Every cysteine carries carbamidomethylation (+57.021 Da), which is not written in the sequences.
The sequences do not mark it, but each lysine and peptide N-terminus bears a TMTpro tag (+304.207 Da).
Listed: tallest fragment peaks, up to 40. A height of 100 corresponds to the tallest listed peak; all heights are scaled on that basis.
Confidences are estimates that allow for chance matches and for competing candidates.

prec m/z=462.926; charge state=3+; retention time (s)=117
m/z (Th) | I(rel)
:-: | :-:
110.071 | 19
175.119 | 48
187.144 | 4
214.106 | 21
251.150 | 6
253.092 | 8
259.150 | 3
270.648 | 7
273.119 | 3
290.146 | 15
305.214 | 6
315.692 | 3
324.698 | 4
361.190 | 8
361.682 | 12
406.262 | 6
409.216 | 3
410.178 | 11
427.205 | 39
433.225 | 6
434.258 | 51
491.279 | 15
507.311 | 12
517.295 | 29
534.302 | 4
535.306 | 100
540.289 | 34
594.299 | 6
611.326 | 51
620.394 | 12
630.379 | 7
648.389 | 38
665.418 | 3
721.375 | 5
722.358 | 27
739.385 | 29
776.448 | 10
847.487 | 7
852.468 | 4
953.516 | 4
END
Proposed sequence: ETLQALHDR
P(correct): 99%
Elemental formula: C53[13C]7H100N16[15N]2O19; Explained intensity: 93%; From protein: Carnosine synthase 1 (CARNS1, A5YM72); Position in protein: 757-765; Organism: Homo sapiens; Neutral mass: 1385.756 Da; Residues whose order the peaks leave open: none
Peaks accounted for: 175.12: y1 | 290.15: y2 | 427.21: y3 | 214.11: y3²⁺ | 540.29: y4 | 270.65: y4²⁺ | 611.33: y5 | 739.39: y6 | 852.47: y7 | 953.52: y8 | 434.26: b1 | 535.31: b2 | 648.39: b3 | 776.45: b4 | 847.49: b5 | 273.12: y2-NH3 | 410.18: y3-NH3 | 594.30: y5-NH3 | 721.38: y6-H2O | 722.36: y6-NH3 | 361.19: y6-H2O²⁺ | 361.68: y6-NH3²⁺ | 517.30: b2-H2O | 630.38: b3-H2O | 406.26: a1 | 507.31: a2 | 620.39: a3 | 251.15: internal LH | 253.09: internal HD | 110.07: H immonium | 305.21: intact tag

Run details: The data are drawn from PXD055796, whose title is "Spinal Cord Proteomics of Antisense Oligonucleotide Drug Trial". Biological source: Homo sapiens. Conditions of this sample: run type: fraction series; material: spinal cord tissue; extract: high-pH reversed-phase peptide fraction; fraction: 56. Protein cleavage by trypsin. MS/MS on Orbitrap Astral, fragmentation by HCD.